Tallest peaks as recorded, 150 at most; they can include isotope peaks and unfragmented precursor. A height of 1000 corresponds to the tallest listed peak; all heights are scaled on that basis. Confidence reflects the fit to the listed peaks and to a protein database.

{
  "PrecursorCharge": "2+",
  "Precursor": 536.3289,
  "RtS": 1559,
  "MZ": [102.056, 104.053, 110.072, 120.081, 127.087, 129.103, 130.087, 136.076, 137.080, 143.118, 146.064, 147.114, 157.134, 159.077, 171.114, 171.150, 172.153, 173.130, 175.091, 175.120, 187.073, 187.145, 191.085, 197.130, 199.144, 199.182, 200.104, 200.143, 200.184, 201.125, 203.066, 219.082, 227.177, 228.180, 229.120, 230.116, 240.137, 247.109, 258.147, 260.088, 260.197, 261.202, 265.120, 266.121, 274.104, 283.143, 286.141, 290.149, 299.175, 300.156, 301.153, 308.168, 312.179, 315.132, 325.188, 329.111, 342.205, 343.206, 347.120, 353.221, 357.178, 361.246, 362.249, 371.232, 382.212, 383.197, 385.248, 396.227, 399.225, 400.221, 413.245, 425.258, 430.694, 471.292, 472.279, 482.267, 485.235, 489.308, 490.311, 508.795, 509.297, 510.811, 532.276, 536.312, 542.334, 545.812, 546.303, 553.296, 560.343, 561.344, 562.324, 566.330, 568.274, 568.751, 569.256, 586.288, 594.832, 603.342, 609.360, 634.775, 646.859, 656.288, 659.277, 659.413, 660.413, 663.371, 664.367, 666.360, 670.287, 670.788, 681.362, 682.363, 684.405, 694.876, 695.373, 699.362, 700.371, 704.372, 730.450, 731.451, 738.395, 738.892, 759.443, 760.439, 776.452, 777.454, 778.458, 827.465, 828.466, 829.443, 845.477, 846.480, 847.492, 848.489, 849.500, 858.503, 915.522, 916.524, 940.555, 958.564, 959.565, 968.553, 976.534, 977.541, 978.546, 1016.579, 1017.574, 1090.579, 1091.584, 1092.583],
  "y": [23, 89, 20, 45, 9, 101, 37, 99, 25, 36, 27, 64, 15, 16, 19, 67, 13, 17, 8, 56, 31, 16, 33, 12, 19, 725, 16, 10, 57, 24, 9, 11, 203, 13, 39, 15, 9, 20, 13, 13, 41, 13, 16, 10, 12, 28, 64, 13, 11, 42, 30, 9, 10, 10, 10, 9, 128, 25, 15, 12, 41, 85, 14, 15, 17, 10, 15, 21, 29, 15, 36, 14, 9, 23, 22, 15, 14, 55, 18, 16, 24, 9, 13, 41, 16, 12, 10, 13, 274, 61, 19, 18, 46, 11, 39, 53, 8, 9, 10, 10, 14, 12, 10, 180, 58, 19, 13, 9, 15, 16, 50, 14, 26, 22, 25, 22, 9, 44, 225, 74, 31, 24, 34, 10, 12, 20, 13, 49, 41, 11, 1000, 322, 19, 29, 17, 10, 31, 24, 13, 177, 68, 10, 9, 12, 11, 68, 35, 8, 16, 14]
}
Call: LLDAVAQTIK (secure, 99%)
Mods: none | Chemical formula: C48H86N12O15 | Theoretical neutral mass: 1070.6336 Da | Mass error: +9.0 ppm | Bonds covered: 9 of 9 | Stretches of unproven order: none
Ions assigned: y1 = 147.114, y2 = 260.197, y3 = 361.246, y4 = 489.308, y5 = 560.343, y6 = 659.413, y7 = 730.450, y8 = 845.477, y9 = 958.564, b2 = 227.177, b3 = 342.205, b4 = 413.245, y1-H2O = 129.103, y1-NH3 = 130.087, y4-H2O = 471.292, y4-NH3 = 472.279, y5-H2O = 542.334, y8-H2O = 827.465, y9-H2O = 940.555, a2 = 199.182, a4 = 385.248, int AV-CO = 143.118, int DA-CO = 159.077, int AV = 171.114, int DA = 187.073, int AQ = 200.104, int LD-CO = 201.125, int LD = 229.120, int QT = 230.116, int AQT-H2O = 283.143, int DAV = 286.141, int VAQ = 299.175, int LDA = 300.156, int AQT = 301.153, int DAVA = 357.178, int LDAV = 399.225, int VAQT = 400.221, a2+i = 200.184, b2+i = 228.180, y2+i = 261.202, b3+i = 343.206, y3+i = 362.249, y4+i = 490.311, y5+i = 561.344, y6+i = 660.413, y7+i = 731.451, y8-H2O+i = 828.466, y8+i = 846.480, y9+i = 959.565
Apparently also in the isolation window: VVDSLNEALTHIHR (3+), giving y1 = 175.120, b2 = 199.144, y2 = 312.179, y4 = 562.324, y5 = 663.371, y6 = 776.452, y7 = 847.492, y8 = 976.534, y9 = 1090.579

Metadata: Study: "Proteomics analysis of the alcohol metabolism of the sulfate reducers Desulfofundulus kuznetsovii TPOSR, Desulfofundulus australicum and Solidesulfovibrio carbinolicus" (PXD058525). Sample conditions: material: cells; genotype: wild type; treatment: electron donor: methanol; dose: 20 mM; medium: sulfate basal medium with cobalt and vitamin B12; time: mid-exponential phase. Proteins were digested with trypsin. Spectra were recorded on Orbitrap Exploris 480 using HCD fragmentation.